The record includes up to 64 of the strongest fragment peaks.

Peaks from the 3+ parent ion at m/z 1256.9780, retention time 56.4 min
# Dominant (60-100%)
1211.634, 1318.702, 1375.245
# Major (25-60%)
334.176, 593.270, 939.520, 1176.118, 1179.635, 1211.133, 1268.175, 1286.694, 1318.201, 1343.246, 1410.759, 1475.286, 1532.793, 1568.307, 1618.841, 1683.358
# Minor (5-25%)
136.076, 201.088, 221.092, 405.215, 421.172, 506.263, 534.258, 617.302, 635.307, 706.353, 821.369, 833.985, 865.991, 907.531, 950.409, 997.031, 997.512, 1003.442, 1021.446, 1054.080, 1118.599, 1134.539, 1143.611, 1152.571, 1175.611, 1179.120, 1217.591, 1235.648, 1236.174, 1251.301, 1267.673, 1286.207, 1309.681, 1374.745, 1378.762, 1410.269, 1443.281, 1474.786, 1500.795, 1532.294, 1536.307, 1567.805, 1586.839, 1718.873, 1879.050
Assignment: YGIAETADEALTLADELDFPLLVRPSYVLGGQGM(+15.99)K, 99%
Modifications: oxidation on M34; Elemental formula: C169H266N40O55S; Theoretical neutral mass: 3767.8968 Da; Cleavages seen: 19 of 34; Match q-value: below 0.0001; Protein match: Carbamoyl-phosphate synthase, large subunit (Celly_0164, F0RGH4); Residues: 701-735; Species: Cellulophaga lytica; Order not shown by the fragments: Y1-G2, D15-L17, P20-R24, P25-V28, G30-K35
Assignments: y6 (593.270), y11 (1152.571), y16^2 (865.991), y17^2 (939.520), y18^2 (997.031), y21^2 (1175.611), y22^2 (1211.133), y23^2 (1267.673), y24^2 (1318.201), y25^2 (1374.745), y26^2 (1410.269), y27^2 (1474.786), y29^2 (1567.805), b2 (221.092), b3 (334.176), b4 (405.215), b5 (534.258), b6 (635.307), b7 (706.353), b8 (821.369), b9 (950.409), b10 (1021.446), b11 (1134.539), b28^2 (1532.294), y16-CH4SO^2 (833.985), y21-CH4SO^2 (1143.611), y24-CH4SO^2 (1286.207), y24-NH3^2 (1309.681), b6-H2O (617.302), b10-H2O (1003.442), b12-H2O (1217.591), a5 (506.263), p-CH4SO^3 (1235.648), p-NH3^3 (1251.301), imm. Y (136.076), y21^2 isotope (1176.118), y22^2 isotope (1211.634), y23^2 isotope (1268.175), y24^2 isotope (1318.702), y27^2 isotope (1475.286), y29^2 isotope (1568.307)

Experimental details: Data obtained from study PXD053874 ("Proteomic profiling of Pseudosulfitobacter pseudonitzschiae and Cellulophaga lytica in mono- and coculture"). Species in the dataset: Cellulophaga lytica and Pseudosulfitobacter pseudonitzschiae. Sample details: material: cells from agar colonies; medium: RMAR agar (1.2% agar). The protease here was trypsin. Acquired on Orbitrap Exploris 480 with HCD.